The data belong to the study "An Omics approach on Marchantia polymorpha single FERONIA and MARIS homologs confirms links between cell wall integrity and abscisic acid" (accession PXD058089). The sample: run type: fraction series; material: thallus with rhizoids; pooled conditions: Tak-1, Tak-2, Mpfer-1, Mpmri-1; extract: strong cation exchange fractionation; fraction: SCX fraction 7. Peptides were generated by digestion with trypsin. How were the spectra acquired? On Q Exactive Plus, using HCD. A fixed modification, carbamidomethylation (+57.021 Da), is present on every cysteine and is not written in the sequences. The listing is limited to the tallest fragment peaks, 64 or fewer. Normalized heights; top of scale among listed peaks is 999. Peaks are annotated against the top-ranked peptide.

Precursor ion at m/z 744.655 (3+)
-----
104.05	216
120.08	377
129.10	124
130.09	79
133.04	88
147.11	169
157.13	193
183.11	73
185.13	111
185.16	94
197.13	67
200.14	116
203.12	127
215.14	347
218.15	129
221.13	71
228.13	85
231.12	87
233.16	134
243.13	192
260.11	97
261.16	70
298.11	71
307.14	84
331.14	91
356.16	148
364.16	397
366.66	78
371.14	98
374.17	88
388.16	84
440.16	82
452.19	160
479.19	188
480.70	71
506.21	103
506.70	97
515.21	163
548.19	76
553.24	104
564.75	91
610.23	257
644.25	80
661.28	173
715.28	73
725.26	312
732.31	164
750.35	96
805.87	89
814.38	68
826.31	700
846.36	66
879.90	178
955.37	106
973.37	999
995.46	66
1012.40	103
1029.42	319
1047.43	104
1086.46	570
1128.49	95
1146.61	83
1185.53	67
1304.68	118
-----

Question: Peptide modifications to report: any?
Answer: No, nothing to report.

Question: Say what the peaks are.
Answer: 147.11 (y1); 307.14 (y2); 364.16 (y3); 479.19 (y4); 610.23 (y5); 725.26 (y6); 826.31 (y7); 973.37 (y8); 1086.46 (y9); 1185.53 (y10); 228.13 (b2); 388.16 (b3); 548.19 (b4); 661.28 (b5); 732.31 (b6); 846.36 (b7); 1047.43 (b10); 129.10 (y1-H2O); 130.09 (y1-NH3); 955.37 (y8-H2O); 371.14 (b3-NH3); 644.25 (b5-NH3); 715.28 (b6-NH3); 1029.42 (b10-H2O); 1128.49 (b11-H2O); 200.14 (a2); 157.13 (internal-IA-CO); 185.13 (internal-IA); 233.16 (internal-LF-CO); 260.11 (internal-VC); 261.16 (internal-LF); 104.05 (imm. M); 120.08 (imm. F); 133.04 (imm. C(cam))

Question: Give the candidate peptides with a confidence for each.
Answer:
- QVCCIANGGSVLFTDMDGCK, near certain

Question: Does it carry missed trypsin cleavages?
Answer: There are none.

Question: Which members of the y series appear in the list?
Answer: y1, y2, y3, y4, y5, y6, y7, y8, y9 and y10.

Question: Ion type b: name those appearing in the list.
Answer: b2, b3, b4, b5, b6, b7 and b10.

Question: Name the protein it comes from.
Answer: Uncharacterized protein (AXG93_2193s1040, A0A176VRI4), residues 52 to 71.